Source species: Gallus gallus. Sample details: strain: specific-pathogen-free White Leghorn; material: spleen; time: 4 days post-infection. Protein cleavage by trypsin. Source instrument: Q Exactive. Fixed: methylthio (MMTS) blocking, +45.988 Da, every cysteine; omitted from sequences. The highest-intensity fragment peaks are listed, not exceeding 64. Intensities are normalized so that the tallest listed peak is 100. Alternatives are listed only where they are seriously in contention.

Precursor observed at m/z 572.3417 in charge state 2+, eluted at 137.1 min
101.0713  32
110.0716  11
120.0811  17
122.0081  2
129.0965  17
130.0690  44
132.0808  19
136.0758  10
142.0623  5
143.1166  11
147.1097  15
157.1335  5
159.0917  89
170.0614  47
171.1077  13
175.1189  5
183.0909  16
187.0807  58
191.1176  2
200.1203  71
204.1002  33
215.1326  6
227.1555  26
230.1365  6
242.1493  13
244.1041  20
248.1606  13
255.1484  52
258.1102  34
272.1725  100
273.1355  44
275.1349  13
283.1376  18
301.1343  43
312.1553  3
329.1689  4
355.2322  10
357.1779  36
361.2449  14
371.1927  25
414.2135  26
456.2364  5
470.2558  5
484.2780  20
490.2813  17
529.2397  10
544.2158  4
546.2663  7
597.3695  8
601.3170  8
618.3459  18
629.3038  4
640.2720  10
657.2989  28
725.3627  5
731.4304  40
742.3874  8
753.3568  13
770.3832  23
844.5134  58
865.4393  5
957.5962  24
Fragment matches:
248.1606  y2 +TK
361.2449  y3 +L
618.3459  y5 +QE
731.4304  y6 +I
844.5134  y7 +I
957.5962  y8 +L
601.3170  y5-NH3
272.1725  a2
355.2322  internal IIQ
371.1927  internal IQE
484.2780  internal IIQE
101.0713  Q immonium
159.0917  W immonium
Match: WLIIQELTK
Match probability: 99%
Mass error: -1.0 ppm
Share of listed intensity explained: 34%
Backbone bonds with an ion: 6 of 8
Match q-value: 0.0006
Measured neutral mass: 1142.669 Da
Order taken from the database: Q5-E6, T8-K9
Probably co-isolated: NWIDQIVAQG/2 at m/z 572.29, with y3 275.1349, b3 414.2135, b4 529.2397, b5 657.2989, b6 770.3832